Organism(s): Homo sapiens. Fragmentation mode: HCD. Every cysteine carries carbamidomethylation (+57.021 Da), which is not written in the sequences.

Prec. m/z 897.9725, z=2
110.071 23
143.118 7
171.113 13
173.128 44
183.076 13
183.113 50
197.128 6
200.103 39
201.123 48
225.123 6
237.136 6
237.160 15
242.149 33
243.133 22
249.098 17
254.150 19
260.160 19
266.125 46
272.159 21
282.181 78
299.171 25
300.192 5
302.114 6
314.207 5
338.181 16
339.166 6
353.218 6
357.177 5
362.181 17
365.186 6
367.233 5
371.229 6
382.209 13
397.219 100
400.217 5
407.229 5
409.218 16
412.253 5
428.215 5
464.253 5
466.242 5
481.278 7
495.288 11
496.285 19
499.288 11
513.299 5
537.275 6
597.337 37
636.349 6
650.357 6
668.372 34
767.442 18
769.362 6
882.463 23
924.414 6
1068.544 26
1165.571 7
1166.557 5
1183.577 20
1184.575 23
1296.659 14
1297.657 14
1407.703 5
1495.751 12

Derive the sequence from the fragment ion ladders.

Precursor m/z 897.9725, charge 2+, neutral mass 1793.930 Da.

With water plus a proton (19.018) as the starting point, the y ladder from the C-terminus reads:
y2 260.160: +241.142 = a gap that may be L/I + Q (this step gives no order)
y3 397.219: +137.059 = H
y4 496.285: +99.066 = V
y5 597.337: +101.052 = T
y6 668.372: +71.035 = A
y7 767.442: +99.070 = V
y8 882.463: +115.021 = D
y9 1068.544: +186.081 = W
y10 1183.577: +115.033 = D
y11 1296.659: +113.082 = L/I
y13 1495.751: +199.092 = a gap that may be A + Q (this step gives no order)
Taking the last y ion from MH+ leaves 299.19 = an open gap

Take a proton (1.007) as the start and read the b series from the N-terminus:
b2 201.123: +200.116 = a gap that may be L/I + S, or T + V (this step gives no order)
b3 300.192: +99.069 = V
b4 371.229: +71.037 = A
b5 499.288: +128.059 = Q

These singly charged ions give only part of the sequence: {200.116}VAQLDWDVATVH{241.142}. Any L could be I.

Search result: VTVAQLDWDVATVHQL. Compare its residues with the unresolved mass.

200.116 Da is VT, whose residues add up to 200.116.
241.142 Da is QL, whose residues add up to 241.143.
Peptide mass: 1793.931 Da (calculated).

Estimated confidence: 99%
Marked peaks: 110.071 [imm. H] | 143.118 [int(VA-CO)] | 171.113 [int(VA)] | 173.128 [a2] | 183.113 [b2-H2O] | 200.103 [int(AQ)] | 201.123 [b2] | 237.136 [int(VH)] | 242.149 [y2-H2O] | 243.133 [y2-NH3] | 254.150 [int(TVA-H2O)] | 260.160 [y2] | 266.125 [int(HQ)] | 272.159 [int(TVA)] | 282.181 [b3-H2O] | 299.171 [int(VAQ)] | 300.192 [b3] | 302.114 [int(DW)] | 338.181 [int(TVH)] | 353.218 [b4-H2O] | 357.177 [int(QLD)] | 371.229 [b4] | 397.219 [y3] | 400.217 [int(TVAQ)] | 409.218 [int(ATVH)] | 412.253 [int(VAQL)] | 428.215 [int(AQLD)] | 466.242 [int(TVHQ)] | 481.278 [b5-H2O] | 496.285 [y4] | 499.288 [b5] | 597.337 [y5] | 650.357 [y6-H2O] | 668.372 [y6] | 767.442 [y7] | 882.463 [y8] | 1068.544 [y9] | 1165.571 [y10-H2O] | 1166.557 [y10-NH3] | 1183.577 [y10] | 1184.575 [y10 iso1] | 1296.659 [y11] | 1297.657 [y11 iso1] | 1407.703 [y12-NH3] | 1495.751 [y13]